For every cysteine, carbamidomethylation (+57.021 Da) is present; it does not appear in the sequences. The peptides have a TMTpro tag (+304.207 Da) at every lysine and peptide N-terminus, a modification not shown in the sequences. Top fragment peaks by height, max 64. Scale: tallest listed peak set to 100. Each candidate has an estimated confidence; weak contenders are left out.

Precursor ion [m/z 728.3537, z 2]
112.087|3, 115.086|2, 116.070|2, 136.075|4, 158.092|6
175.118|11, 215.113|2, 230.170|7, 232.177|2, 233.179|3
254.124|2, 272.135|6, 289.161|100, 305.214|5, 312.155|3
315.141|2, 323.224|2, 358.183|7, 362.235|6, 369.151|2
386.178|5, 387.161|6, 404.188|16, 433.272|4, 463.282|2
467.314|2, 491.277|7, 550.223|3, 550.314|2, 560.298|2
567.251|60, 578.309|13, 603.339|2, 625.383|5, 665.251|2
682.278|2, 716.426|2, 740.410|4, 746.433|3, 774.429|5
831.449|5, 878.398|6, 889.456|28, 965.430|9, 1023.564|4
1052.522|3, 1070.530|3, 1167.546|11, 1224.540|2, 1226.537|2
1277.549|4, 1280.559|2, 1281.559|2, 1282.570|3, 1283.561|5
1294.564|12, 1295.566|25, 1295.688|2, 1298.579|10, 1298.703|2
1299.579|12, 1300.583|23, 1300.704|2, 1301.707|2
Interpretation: GESPVDYDGGR (prob. 0.99)
Modified residues: only the fixed ones
Elemental formula: C55[13C]7H95N15[15N]2O23
Calculated monoisotopic mass: 1454.6962 Da
Error: -2.3 ppm
Matched intensity: 66%
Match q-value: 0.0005
Protein's organism: Homo sapiens
Residues the ladder does not order: P4-V5
Labelled peaks: 289.161 y3, 567.251 y5, 889.456 b6, 404.188 y4, 578.309 b3, 1167.546 b8, 175.118 y1, 965.430 y9, 491.277 b2, 158.092 y1-NH3, 878.398 y8, 387.161 y4-NH3, 272.135 y3-NH3, 362.235 b1, 774.429 b5, 386.178 y4-H2O, 305.214 intact tag, 136.075 imm(Y), 746.433 a5, 550.223 y5-NH3, 1052.522 b7, 312.155 internal-PVD, 112.087 imm(R-NH3), 682.278 y6, 215.113 y2-NH3, 560.298 b3-H2O, 463.282 a2, 550.314 a3, 665.251 y6-NH3

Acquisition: Derived from Homo sapiens. Proteolytic enzyme: trypsin. Run on Orbitrap Exploris 480, fragmented with HCD.